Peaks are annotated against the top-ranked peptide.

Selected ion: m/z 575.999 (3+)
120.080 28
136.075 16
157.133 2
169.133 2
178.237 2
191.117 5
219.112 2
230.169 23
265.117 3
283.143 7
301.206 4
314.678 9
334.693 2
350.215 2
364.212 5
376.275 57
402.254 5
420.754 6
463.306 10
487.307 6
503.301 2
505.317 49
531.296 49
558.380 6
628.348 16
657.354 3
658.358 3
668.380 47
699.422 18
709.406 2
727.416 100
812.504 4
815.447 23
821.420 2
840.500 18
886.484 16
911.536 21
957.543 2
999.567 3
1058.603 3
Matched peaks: y1 +K(+229.16) at 376.275, y2 +E at 505.317, y3 +Y at 668.380, y3²⁺ at 334.693, y4 +F at 815.447, y5 +A at 886.484, y6 +I at 999.567, b1 +(+229.16)-A at 301.206, b2 +T at 402.254, b3 +E at 531.296, b4 +P at 628.348, b5 +V at 727.416, b6 +I at 840.500, b7 +A at 911.536, b8 +F at 1058.603, y2-H2O at 487.307, b5-H2O at 709.406, a3 at 503.301, a5 at 699.422, a6 at 812.504, internal-AF-CO at 191.117, internal-AF at 219.112, imm F at 120.080, imm Y at 136.075, whole tag at 230.169
Assignment: (+229.16)-ATEPVIAFYEK(+229.16)
Estimated confidence: 99%
PTMs: a TMT 6/10/11-plex tag on the N-terminus and a TMT 6/10/11-plex tag on K11
Intensity explained: 89%
Observed mass: 1724.975 Da

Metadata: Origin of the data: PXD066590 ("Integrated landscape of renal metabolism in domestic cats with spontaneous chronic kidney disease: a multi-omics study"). The sample analysed here came from Felis catus. Conditions of this sample: material: kidney cortex. Digestion enzyme: trypsin. These spectra were measured on Orbitrap Fusion Lumos.